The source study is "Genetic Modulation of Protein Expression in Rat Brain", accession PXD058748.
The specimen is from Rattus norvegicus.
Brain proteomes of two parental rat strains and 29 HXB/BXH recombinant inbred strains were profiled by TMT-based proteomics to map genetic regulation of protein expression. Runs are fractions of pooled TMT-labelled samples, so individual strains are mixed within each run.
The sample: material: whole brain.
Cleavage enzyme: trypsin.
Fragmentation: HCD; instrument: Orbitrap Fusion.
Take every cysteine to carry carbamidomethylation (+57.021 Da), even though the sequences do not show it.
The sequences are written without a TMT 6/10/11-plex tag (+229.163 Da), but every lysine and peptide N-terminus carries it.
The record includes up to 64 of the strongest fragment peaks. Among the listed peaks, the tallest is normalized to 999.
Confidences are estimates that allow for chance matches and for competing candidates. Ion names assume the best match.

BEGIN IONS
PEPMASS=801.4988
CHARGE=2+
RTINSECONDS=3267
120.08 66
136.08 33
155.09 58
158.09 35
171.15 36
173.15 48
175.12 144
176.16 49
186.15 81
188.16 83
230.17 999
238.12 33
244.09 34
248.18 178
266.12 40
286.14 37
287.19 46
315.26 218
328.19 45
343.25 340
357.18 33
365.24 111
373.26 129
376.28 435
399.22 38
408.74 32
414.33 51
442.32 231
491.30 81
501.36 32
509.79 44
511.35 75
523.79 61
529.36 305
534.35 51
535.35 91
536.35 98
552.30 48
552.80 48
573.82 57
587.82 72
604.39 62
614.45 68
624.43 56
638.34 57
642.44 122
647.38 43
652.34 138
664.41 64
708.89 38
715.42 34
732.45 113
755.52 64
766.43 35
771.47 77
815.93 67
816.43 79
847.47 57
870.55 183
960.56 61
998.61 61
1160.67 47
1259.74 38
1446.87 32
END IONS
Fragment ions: 376.28: y1 +K; 491.30: y2 +D; 604.39: y3 +I; 732.45: y4 +Q; 847.47: y5 +D; 960.56: y6 +I; 1160.67: y8 +SI; 1259.74: y9 +V; 343.25: b1 +L; 442.32: b2 +V; 529.36: b3 +S; 642.44: b4 +I; 755.52: b5 +I; 870.55: b6 +D; 998.61: b7 +Q; 715.42: y4-NH3; 511.35: b3-H2O; 624.43: b4-H2O; 315.26: a1; 414.33: a2; 501.36: a3; 614.45: a4; 244.09: int DQ; 357.18: int IDQ; 230.17: cleaved tag
Top candidate: LVSIIDQIDK
Estimated confidence: confident
Modified residues: only the fixed ones | Precursor error: +1.6 ppm | Matched intensity: 60% | Backbone bonds with an ion: 9 of 9 | Source protein: Radial spoke head protein 9 homolog (Rsph9, A0A0G2KAI9) | Order not fixed by the main ion series: none